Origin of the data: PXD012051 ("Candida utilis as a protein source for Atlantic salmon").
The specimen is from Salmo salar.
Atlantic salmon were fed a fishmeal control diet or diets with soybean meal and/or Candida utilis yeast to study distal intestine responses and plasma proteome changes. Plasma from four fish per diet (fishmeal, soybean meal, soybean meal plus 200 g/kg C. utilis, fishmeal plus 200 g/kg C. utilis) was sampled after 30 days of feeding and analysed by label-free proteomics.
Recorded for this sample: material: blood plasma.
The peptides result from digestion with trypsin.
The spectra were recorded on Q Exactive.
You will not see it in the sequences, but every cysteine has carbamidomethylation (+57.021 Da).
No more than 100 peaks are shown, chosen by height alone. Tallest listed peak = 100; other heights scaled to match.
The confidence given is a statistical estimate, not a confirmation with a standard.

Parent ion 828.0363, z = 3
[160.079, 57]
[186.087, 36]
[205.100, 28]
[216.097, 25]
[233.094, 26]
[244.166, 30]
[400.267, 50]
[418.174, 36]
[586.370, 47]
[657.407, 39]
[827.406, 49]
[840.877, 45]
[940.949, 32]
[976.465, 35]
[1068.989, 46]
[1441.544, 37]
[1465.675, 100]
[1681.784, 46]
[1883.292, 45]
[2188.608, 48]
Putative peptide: MTNANAQASQSEDDTCTASVRPK, 90%
PTMs: only the fixed ones
Molecular formula: C96H160N32O41S2
Precursor error: +0.4 ppm
Explained intensity: 54%
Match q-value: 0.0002
Taxon: Salmo salar
Measured neutral mass: 2481.087 Da
Specificity: one end was not made by the enzyme
Peak identities: 186.087 [int NA], 205.100 [a2], 216.097 [int TN], 233.094 [b2], 244.166 [y2], 400.267 [y3], 418.174 [b4], 586.370 [y5], 657.407 [y6], 840.877 [y15²⁺], 1465.675 [y13]